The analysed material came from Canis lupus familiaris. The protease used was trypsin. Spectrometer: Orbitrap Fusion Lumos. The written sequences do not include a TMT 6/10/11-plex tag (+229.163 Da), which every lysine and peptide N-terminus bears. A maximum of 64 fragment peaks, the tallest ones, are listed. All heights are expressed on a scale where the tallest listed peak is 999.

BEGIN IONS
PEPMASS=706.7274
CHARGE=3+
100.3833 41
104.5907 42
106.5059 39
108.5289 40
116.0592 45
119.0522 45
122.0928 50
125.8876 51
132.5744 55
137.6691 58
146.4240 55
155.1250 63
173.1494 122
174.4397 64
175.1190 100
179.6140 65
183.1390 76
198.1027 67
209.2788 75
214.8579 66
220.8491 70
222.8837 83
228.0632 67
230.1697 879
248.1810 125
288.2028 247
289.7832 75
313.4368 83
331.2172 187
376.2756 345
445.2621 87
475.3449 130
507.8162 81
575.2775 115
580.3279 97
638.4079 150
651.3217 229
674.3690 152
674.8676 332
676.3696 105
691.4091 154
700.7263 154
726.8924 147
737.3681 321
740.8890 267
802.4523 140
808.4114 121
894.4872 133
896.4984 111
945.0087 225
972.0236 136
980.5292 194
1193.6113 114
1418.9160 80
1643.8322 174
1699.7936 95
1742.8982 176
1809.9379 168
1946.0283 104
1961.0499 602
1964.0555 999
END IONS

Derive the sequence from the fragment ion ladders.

In neutral form, the 3+ precursor at m/z 706.7274 has a mass of 2117.160 Da.

Starting from water plus a proton (19.018), the y series reads from the C-terminus:
y1 376.2756: +357.2578 = K(+229.16)
y2 475.3449: +99.0693 = V
y3 638.4079: +163.0630 = Y
y5 896.4984: +258.0905 = perhaps E + E
From the last y ion to the whole peptide (MH+): 1221.67 = an unread stretch

b ladder, read from the N-terminal end, beginning with a proton (1.007):
b1 331.2172: +330.2099 = T with the terminal +229.16
b2 445.2621: +114.0449 = N
b4 737.3681: +292.1060 = tentatively E + Y, order unknown
b5 808.4114: +71.0433 = A
b ion 1643.8322: +835.4208 = an unread stretch
b ion 1742.8982: +99.0660 = V
Subtracting water and the last b ion from MH+: 357.26 = K(+229.16)

b 808.4114 plus y 896.4984 differs from the neutral mass plus two protons by 414.27 = tentatively G + K(+229.16), order unknown

That gives TN<292.1060>A<414.27><258.0905>YVK; these steps do not settle the rest.

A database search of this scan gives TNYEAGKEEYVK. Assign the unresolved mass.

- YE: calculated 292.106, observed 292.1060
- GK(tmt): calculated 414.279, observed 414.27
- EE: calculated 258.085, observed 258.0905
The peptide's calculated mass is 2117.161 Da.

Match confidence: near certain
Assignments:
376.28  y_1
475.34  y_2
638.41  y_3
896.50  y_5
691.41  y_8²⁺
894.49  y_11²⁺
331.22  b_1
445.26  b_2
737.37  b_4
808.41  b_5
676.37  b_8²⁺
740.89  b_9²⁺
1643.83  b_10
1742.90  b_11
580.33  a_3
700.73  precursor-H2O³⁺
230.17  tag ion